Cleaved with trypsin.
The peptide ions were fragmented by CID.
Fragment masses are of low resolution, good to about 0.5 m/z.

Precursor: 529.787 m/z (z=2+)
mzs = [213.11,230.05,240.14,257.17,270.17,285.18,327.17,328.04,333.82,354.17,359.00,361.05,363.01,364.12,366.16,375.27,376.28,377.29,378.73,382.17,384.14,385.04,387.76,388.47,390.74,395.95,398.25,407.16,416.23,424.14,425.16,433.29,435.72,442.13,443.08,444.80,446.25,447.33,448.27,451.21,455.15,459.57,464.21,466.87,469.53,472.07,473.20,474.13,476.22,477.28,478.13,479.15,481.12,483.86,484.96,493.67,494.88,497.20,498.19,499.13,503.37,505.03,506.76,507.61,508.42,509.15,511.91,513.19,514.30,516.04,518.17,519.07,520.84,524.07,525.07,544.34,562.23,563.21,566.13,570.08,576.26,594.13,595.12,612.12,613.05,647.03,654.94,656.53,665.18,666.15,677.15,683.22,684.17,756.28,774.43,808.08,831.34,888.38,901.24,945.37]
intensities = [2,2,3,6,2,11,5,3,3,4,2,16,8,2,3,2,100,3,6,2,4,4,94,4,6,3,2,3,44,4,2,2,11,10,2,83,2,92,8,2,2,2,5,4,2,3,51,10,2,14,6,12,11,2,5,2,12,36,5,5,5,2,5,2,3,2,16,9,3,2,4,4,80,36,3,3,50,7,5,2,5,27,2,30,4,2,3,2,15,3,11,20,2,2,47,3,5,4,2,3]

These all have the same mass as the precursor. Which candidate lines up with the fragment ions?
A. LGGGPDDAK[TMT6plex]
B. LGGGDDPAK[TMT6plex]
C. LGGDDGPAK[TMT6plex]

A, LGGGPDDAK[TMT6plex]. Count of matched b and y ions: 17 for A, 14 for B and 12 for C.

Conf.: confident, 99%
Fragment annotation: {"y1 +K[TMT6plex]": 376.28, "y2 +A": 447.33, "y3 +D": 562.23, "y4 +D": 677.15, "y5 +P": 774.43, "y5++": 387.76, "y6 +G": 831.34, "y6++": 416.23, "y7 +G": 888.38, "y7++": 444.80, "y8 +G": 945.37, "y8++": 473.20, "b4": 285.18, "b5 +P": 382.17, "b6 +D": 497.20, "b7 +D": 612.12, "b8 +A": 683.22, "y3-H2O": 544.34, "y7-H2O++": 435.72, "b6-H2O": 479.15, "b7-H2O": 594.13, "b8-H2O": 665.18, "p-H2O++": 520.84, "y1 13C": 377.29, "y2 13C": 448.27, "b6 13C": 498.19, "y3 13C": 563.21, "b7-H2O 13C": 595.12, "b7 13C": 613.05, "b8-H2O 13C": 666.15, "b8 13C": 684.17}